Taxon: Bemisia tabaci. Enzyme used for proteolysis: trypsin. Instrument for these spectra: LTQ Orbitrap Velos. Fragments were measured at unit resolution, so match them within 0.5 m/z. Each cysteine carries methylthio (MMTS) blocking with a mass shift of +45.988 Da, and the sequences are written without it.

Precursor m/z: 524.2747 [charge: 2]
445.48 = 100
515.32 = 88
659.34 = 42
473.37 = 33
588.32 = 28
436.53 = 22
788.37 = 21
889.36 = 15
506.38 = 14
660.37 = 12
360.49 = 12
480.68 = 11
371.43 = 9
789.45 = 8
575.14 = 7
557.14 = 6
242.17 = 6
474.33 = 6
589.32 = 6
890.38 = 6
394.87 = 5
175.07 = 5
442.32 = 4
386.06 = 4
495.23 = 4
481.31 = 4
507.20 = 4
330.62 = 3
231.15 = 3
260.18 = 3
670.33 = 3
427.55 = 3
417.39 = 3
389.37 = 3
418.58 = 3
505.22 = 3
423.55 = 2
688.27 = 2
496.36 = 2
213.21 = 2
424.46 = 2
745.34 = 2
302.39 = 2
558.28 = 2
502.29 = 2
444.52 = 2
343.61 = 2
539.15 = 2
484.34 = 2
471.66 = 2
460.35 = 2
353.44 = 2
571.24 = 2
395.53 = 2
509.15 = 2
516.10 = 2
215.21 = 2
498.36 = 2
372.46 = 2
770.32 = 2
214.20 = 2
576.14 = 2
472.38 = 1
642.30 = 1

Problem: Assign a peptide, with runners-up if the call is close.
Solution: SATEADLGKR
Probability: 0.99
Not ruled out: none close

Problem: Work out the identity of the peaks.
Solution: 175.07 = y1, 242.17 = b3-18, 260.18 = b3, 394.87 = y7(2+), 445.48 = y8(2+), 473.37 = y4, 474.33 = y4 13C, 480.68 = y9(2+), 515.32 = prec-18(2+), 557.14 = b6-18, 558.28 = b6-18 13C, 575.14 = b6, 576.14 = b6 13C, 588.32 = y5, 589.32 = y5 13C, 659.34 = y6, 660.37 = y6 13C, 670.33 = b7-18, 688.27 = b7, 745.34 = b8, 788.37 = y7, 789.45 = y7 13C, 889.36 = y8, 890.38 = y8 13C

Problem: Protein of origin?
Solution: Medium-chain specific acyl-CoA dehydrogenase, mitochondrial (BEMITA_LOCUS5576, A0A7S5HG34), residues 343 to 352.